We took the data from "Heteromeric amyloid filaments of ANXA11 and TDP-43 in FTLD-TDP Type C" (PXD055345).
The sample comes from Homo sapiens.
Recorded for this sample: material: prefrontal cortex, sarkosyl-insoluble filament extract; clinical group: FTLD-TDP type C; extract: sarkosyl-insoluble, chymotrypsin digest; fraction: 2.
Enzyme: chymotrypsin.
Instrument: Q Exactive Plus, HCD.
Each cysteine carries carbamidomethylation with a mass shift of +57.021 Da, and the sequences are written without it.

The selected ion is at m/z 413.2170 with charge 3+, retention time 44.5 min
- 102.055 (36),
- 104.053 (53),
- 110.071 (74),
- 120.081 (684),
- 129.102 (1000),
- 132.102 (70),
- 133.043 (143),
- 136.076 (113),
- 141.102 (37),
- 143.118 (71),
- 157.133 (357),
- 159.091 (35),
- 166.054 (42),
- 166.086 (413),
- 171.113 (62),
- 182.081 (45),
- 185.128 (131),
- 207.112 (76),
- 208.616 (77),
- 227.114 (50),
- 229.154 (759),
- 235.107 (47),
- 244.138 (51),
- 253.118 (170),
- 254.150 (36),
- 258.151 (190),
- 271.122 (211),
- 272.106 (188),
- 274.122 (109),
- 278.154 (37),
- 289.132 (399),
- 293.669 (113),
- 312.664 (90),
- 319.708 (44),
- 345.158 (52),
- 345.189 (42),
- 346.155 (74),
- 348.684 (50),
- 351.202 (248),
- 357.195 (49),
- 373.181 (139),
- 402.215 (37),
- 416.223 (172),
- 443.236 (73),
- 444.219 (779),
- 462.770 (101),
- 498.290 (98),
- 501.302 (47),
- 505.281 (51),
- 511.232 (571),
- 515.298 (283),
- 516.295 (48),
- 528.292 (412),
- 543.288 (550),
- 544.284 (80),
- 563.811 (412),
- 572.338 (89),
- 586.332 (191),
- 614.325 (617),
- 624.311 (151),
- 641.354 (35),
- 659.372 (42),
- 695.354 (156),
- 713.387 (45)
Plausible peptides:
* SREAVAICKGF (near certain, 99%)
Theoretical neutral mass: 1236.6285 Da
Precursor error: +0.5 ppm
Matched intensity: 45%
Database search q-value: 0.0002
Marked peaks:
ion	m/z
imm E	102.055
imm F	120.081
imm C(cam)	133.043
y1	166.086
b2-17	227.114
b2	244.138
y5^2	312.664
int(AIC)	345.158
a3	345.189
int(CKG)	346.155
y3	351.202
b3	373.181
int(ICK)	402.215
a4	416.223
b4	444.219
y4	511.232
b5	543.288
a6	586.332
b6	614.325
y5	624.311
y6	695.354